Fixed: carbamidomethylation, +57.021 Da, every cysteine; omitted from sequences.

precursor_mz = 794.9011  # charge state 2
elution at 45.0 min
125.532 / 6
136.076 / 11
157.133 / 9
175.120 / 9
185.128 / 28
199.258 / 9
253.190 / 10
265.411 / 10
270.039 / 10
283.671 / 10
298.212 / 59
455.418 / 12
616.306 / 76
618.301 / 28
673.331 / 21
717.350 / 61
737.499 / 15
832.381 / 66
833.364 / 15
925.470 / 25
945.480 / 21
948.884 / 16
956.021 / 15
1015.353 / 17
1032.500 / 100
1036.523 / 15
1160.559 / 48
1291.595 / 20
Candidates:
1. LALMQSLDTPETNR - 0.99
PTMs: none
Monoisotopic mass: 1587.7927 Da
Precursor error: -3.2 ppm
Bond coverage: 9 of 13
Organism: Homo sapiens
Measured neutral mass: 1587.788 Da
Order not shown by the fragments: L1-A2, P10-N13
What each peak is: {"a2": 157.133, "y1": 175.120, "b2": 185.128, "b3": 298.212, "y5": 616.306, "y6": 717.350, "y7": 832.381, "y8": 945.480, "y9": 1032.500, "y10": 1160.559, "y11": 1291.595}

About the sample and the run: The sample was prepared from Homo sapiens. The data were collected using HCD fragmentation.